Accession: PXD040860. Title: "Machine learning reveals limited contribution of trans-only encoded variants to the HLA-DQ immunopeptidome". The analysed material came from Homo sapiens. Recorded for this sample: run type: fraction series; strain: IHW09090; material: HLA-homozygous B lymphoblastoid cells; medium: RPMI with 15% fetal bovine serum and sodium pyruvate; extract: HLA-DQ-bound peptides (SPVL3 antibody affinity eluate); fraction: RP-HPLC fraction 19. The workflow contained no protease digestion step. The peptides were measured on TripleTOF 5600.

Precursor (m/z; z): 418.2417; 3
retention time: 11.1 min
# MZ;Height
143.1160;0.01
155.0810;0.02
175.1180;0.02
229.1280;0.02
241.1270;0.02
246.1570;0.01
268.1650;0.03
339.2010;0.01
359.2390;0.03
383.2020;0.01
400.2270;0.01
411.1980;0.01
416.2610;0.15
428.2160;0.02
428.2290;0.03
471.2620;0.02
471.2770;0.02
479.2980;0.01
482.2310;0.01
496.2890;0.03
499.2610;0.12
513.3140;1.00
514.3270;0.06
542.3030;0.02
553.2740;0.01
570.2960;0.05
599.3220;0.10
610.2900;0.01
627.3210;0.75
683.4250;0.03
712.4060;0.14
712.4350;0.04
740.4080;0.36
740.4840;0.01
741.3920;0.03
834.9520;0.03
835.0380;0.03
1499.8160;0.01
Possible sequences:
* REAAAAGLPGLAR (prob. 0.99)
Formula: C53H93N19O16; Error: -1.2 ppm; Cleavages seen: 9 of 12; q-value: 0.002; Neutral mass: 1251.703 Da
Assignments: PG internal at 155.0810, y1 at 175.1180, y2-NH3 at 229.1280, b5-H2O^2+ at 241.1270, y2 at 246.1570, GLP internal at 268.1650, AGLP internal at 339.2010, y3 at 359.2390, a4 at 400.2270, b4-NH3 at 411.1980, y4 at 416.2610, b4 at 428.2290, b5-NH3 at 482.2310, y5-NH3 at 496.2890, b5 at 499.2610, y5 at 513.3140, a6 at 542.3030, b6-NH3 at 553.2740, b6 at 570.2960, a7 at 599.3220, b7-NH3 at 610.2900, b7 at 627.3210, y7 at 683.4250, a8 at 712.4060, b8 at 740.4080